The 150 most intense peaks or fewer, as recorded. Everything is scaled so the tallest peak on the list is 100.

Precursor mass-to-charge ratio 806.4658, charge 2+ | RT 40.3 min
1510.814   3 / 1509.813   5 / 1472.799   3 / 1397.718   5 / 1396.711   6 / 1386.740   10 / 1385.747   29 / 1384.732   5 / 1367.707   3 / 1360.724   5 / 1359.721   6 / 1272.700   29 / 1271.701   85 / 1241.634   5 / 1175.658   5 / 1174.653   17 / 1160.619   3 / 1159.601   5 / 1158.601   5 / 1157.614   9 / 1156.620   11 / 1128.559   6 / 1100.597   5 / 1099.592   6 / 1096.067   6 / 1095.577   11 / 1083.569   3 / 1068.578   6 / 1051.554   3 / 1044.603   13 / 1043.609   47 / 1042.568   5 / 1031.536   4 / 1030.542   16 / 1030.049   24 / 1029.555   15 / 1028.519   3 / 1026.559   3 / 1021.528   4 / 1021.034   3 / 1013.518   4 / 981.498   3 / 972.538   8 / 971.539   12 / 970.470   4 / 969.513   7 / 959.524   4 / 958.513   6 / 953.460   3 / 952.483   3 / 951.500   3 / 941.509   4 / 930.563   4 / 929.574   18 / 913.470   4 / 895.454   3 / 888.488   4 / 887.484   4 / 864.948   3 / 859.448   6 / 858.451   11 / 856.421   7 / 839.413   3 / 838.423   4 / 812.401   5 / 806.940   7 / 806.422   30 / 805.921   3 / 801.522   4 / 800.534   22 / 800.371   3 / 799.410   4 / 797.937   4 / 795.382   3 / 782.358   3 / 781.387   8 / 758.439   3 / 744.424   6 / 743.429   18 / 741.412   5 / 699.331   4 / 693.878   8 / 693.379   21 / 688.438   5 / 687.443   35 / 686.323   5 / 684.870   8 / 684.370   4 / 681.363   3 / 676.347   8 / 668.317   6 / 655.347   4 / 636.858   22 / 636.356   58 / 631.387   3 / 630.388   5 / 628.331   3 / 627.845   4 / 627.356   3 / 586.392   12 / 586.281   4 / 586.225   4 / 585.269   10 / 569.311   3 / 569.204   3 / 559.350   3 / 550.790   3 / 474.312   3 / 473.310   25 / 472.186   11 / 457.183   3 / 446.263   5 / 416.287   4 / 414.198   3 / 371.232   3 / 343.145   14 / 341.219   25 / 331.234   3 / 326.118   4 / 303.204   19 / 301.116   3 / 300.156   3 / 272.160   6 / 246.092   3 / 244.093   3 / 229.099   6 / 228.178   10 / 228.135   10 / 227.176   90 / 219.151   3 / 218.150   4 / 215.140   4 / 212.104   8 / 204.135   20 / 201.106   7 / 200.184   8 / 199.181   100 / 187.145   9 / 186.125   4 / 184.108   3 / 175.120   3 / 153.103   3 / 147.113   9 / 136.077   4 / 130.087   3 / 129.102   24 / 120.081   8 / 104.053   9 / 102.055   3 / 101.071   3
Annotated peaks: 147.113 is y1 +K, 204.135 is y2 +G, 303.204 is y3 +V, 416.287 is y4 +I, 473.310 is y5 +G, 586.392 is y6 +I, 687.443 is y7 +T, 800.534 is y8 +I, 929.574 is y9 +E, 1043.609 is y10 +N, 1174.653 is y11 +M, 1271.701 is y12 +P, 636.356 is y12(2+), 1385.747 is y13 +N, 693.379 is y13(2+), 227.176 is b2 +II, 341.219 is b3 +N, 569.311 is b5 +PM, 812.401 is b7 +NE, 129.102 is y1-H2O, 130.087 is y1-NH3, 186.125 is y2-H2O, 627.356 is y12-H2O(2+), 627.845 is y12-NH3(2+), 684.370 is y13-H2O(2+), 684.870 is y13-NH3(2+), 741.412 is y14-NH3(2+), 795.382 is b7-NH3, 199.181 is a2, 184.108 is internal NP-CO, 187.145 is internal IT-CO, 212.104 is internal NP, 215.140 is internal IT, 228.135 is internal IN, 244.093 is internal NE, 246.092 is internal MN, 272.160 is internal TIG, 343.145 is internal NPM, 472.186 is internal PMNE, 585.269 is internal PMNEI, 686.323 is internal PMNEIT, 102.055 is imm E, 104.053 is imm M, 200.184 is a2 iso1, 228.178 is b2 iso1, 474.312 is y5 iso1, 636.858 is y12(2+) iso1, 693.878 is y13(2+) iso1, 1175.658 is y11 iso1, 1272.700 is y12 iso1, 1386.740 is y13 iso1
Top candidate: IINPMNEITIGIVGK
Probability correct: 99%
Other contenders: none
Chemical formula: C72H126N18O21S
Monoisotopic mass: 1610.9066 Da
Precursor mass error: +6.5 ppm
Bonds covered: 13 of 14
Organism: Methanococcus maripaludis
Neutral mass: 1610.917 Da
Likely co-fragmented peptide: IIMPTDGSKISIEAAEQAIDLAK, charge 3, m/z 805.44; its peaks: 218.150 is y2, 331.234 is y3, 446.263 is y4, 559.350 is y5, 630.388 is y6, 758.439 is y7, 887.484 is y8, 1029.555 is y10, 1158.601 is y11

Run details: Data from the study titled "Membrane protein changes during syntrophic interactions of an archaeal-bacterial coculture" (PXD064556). The study's record names Nitratidesulfovibrio vulgaris str. Hildenborough and Methanococcus maripaludis S2. Conditions of this sample: treatment: monoculture; material: whole cells; medium: CCMA medium, anaerobic, 37 °C; time: stationary phase. Digestion of the proteins employed trypsin. Setup: Orbitrap Exploris 480, HCD.